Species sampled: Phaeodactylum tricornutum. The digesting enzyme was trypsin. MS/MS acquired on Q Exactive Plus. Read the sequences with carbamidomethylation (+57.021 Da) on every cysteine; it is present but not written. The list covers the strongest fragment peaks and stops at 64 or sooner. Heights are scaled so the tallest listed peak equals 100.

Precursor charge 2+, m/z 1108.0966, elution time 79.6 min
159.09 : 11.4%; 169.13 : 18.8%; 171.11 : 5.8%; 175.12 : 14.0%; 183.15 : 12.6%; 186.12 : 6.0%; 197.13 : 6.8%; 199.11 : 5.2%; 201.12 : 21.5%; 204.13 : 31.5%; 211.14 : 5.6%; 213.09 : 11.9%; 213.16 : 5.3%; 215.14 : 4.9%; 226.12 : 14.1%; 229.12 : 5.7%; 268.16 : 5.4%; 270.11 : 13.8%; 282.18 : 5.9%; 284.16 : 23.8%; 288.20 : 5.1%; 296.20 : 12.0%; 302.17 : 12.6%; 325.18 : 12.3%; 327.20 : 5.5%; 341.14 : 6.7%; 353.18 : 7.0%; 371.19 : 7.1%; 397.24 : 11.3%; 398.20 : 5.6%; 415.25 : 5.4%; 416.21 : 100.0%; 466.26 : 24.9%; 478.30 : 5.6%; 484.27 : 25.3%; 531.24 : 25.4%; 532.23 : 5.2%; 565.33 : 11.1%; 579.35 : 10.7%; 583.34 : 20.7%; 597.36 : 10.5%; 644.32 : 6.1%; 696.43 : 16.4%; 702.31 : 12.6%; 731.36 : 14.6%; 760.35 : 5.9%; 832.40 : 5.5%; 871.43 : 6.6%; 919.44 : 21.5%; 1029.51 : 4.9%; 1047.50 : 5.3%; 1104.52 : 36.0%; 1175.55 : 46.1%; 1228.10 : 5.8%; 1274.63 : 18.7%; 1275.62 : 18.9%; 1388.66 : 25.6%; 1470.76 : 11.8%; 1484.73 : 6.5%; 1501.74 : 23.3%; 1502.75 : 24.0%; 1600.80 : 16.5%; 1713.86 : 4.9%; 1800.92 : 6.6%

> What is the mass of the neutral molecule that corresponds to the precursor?
The value is 2214.179 Da, the product of (m/z − 1.00728) and 2.

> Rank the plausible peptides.
LSLTSIVLNVAGQSTSLDPDGK
Confidence in the match: 99%

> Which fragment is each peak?
171.11 -> int VA | 186.12 -> y2-H2O | 197.13 -> int LT-H2O | 201.12 -> b2 | 204.13 -> y2 | 213.09 -> int DP | 213.16 -> int IV | 215.14 -> int LT | 229.12 -> int LD | 270.11 -> int PDG | 284.16 -> int SLT-H2O | 296.20 -> b3-H2O | 302.17 -> int SLT | 327.20 -> int VLN | 397.24 -> b4-H2O | 398.20 -> y4-H2O | 415.25 -> b4 | 416.21 -> y4 | 484.27 -> b5-H2O | 531.24 -> y5 | 597.36 -> b6-H2O | 644.32 -> y6 | 696.43 -> b7-H2O | 731.36 -> y7 | 832.40 -> y8 | 919.44 -> y9 | 1047.50 -> y10 | 1104.52 -> y11 | 1175.55 -> y12 | 1274.63 -> y13 | 1275.62 -> y13 isotope | 1388.66 -> y14 | 1484.73 -> y15-NH3 | 1501.74 -> y15 | 1502.75 -> y15 isotope | 1600.80 -> y16 | 1800.92 -> y18

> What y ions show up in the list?
y2, y4, y5, y6, y7, y8, y9, y10, y11, y12, y13, y14, y15, y16 and y18.

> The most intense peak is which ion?
Ion y4 is the peak at m/z 416.21: the last 4 residues (PDGK), charge 1+.

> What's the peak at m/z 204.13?
The ion observed at m/z 204.13 is y2. It represents the last 2 residues (GK), charge 1+.

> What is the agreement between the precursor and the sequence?
Calc. m/z 1108.0944, error +1.9 ppm.